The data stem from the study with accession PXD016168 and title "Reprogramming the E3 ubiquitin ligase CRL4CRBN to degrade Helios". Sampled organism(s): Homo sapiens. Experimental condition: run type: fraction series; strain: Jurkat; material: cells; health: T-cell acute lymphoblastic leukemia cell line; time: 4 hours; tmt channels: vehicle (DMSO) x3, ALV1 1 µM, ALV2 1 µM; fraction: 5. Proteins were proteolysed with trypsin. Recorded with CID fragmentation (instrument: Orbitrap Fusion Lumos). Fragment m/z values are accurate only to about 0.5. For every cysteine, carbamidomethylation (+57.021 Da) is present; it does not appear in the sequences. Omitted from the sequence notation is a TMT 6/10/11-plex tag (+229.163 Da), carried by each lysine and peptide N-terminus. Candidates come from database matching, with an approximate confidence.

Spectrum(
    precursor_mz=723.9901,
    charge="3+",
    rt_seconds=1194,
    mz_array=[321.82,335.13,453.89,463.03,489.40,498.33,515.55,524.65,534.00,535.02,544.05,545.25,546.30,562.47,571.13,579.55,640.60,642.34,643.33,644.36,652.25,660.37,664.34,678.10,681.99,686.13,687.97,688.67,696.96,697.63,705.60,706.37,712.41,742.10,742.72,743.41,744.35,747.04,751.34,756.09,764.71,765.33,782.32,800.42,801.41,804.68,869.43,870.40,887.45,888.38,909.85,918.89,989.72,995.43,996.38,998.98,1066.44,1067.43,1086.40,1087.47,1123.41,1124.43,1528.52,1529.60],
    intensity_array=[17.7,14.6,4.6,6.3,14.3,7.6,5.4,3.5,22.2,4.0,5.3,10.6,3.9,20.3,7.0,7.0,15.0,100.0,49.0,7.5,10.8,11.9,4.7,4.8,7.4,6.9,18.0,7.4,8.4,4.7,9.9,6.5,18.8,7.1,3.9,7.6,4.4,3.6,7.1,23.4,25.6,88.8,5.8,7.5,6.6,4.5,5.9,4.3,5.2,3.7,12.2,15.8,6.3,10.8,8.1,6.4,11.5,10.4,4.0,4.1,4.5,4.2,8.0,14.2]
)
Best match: GNSSM(ox)DSAAGCSGTPPICR
ID confidence: near certain, 99%
Precursor mass error: +1.5 ppm
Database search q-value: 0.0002
Observed mass: 2168.948 Da
Order not shown by the fragments: G1-A8, P16-I17, C18-R19
Matched peaks: y2 +CR 335.13, y4 +PI 545.25, y5 +P 642.34, y5(2+) 321.82, y6 +T 743.41, y7 +G 800.42, y8 +S 887.45, b8 995.43, b9 +A 1066.44, b9(2+) 534.00, b10 +G 1123.41, b10(2+) 562.47, b14 1528.52, b14(2+) 764.71, b17(2+) +PPI 918.89, y7-H2O 782.32, y8-H2O 869.43, y10-NH3 1087.47, b14-H2O(2+) 756.09, b17-H2O(2+) or b17-NH3(2+) 909.85, y4 iso1 546.30, y5 iso1 643.33, y6 iso1 744.35, y8 iso1 888.38, b8 iso1 996.38